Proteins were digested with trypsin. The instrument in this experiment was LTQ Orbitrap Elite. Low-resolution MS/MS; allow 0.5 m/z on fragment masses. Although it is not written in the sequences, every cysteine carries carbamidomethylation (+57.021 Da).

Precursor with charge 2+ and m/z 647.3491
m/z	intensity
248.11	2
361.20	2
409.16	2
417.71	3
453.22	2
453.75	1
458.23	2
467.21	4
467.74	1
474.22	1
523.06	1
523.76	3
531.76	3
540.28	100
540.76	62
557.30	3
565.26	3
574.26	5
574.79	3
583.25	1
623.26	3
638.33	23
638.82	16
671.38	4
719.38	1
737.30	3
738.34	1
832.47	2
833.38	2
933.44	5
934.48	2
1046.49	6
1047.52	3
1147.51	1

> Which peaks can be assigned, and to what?
y2 +TK 248.11, y3 +L 361.20, y5 +PV 557.30, y6 +N 671.38, y9^2+ +HRD 540.28, b5 623.26, b6 +N 737.30, b7^2+ +P 417.71, b8 +V 933.44, b8^2+ 467.21, b9 +L 1046.49, b9^2+ 523.76, b10 +T 1147.51, b10^2+ 574.26, parent-H2O^2+ 638.33, b6 isotope 738.34, b8 isotope 934.48, b9 isotope 1047.52

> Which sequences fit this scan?
VDHRDNPVLTK (99%)

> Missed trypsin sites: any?
missed=1; after R4.

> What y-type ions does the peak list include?
y2, y3, y5, y6 and y9.

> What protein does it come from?
Thiosulfohydrolase SoxB (BAE27_09475, A0A1E7YLY7), residues 543 to 553; the same sequence is also encoded elsewhere (other genes: 2).